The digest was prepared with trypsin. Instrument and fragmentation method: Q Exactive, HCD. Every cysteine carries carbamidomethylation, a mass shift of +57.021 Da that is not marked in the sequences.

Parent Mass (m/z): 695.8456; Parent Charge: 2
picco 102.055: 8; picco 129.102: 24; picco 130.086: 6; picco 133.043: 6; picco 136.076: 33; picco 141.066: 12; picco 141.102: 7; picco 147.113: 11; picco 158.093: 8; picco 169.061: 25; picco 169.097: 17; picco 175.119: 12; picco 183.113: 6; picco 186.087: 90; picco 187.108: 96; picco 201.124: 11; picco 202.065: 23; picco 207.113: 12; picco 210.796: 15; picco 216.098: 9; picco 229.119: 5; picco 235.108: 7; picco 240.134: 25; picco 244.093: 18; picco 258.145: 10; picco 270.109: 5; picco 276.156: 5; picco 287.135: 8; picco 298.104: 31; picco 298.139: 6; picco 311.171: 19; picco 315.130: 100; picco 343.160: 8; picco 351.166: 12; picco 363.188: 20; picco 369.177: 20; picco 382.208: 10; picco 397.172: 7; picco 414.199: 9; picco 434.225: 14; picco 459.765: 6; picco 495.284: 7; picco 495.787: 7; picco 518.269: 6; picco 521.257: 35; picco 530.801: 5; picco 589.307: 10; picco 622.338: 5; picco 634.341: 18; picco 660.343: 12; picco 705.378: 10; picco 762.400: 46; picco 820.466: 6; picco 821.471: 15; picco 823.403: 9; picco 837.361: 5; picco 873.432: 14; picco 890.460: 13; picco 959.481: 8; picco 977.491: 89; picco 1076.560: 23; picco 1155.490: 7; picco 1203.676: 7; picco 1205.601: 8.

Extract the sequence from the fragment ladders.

Given a precursor m/z of 695.8456 and a charge of 2+, the neutral mass equals 1389.677 Da.

y series | from C-terminus | start H2O + H+ (19.018):
y1 147.113: +128.095 = K
y2 276.156: +129.043 = E
y3 363.188: +87.032 = S
y4 434.225: +71.037 = A
y5 521.257: +87.032 = S
y6 634.341: +113.084 = L/I
y7 705.378: +71.037 = A
y8 762.400: +57.022 = G
y9 890.460: +128.060 = Q
y10 977.491: +87.031 = S
y11 1076.560: +99.069 = V
y12 1205.601: +129.041 = E
The gap from the last y ion to the whole peptide (MH+) is 185.08, which corresponds to perhaps A + N, or G + Q (order unknown)

b ions: N-terminus first, starting mass one proton (1.007):
b2 186.087: +185.080 = perhaps A + N, or G + Q (order unknown)
b3 315.130: +129.043 = E
b4 414.199: +99.069 = V

These steps get as far as <185.080>EVSQGALSASEK, leaving the gaps open. Mass does not tell L from I, so L stands for either.

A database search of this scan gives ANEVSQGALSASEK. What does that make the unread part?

Gap 185.080 -> AN (185.080)
Its calculated mass is 1389.674 Da, and the precursor gives 1389.677.

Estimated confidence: confident, 99%
Fragment annotation: b3 (315.130), int(VS) (187.108), b2 (186.087), y10 (977.491), y8 (762.400), y5 (521.257), b3-NH3 (298.104), b2-NH3 (169.061), y1-H2O (129.102), y11 (1076.560), y3 (363.188), int(NE) (244.093), y6 (634.341), int(VS-H2O) (169.097), y4 (434.225), y9-NH3 (873.432), y9 (890.460), int(LS) (201.124), y1 (147.113), y7 (705.378), y2-H2O (258.145), b4 (414.199), int(SQ) (216.098), a2 (158.093), int(NEV) (343.160), imm(E) (102.055), a3 (287.135), y12 (1205.601), y10-H2O (959.481), b4-NH3 (397.172), y1-NH3 (130.086), int(LS-H2O) (183.113), y2 (276.156), int(EV) (229.119)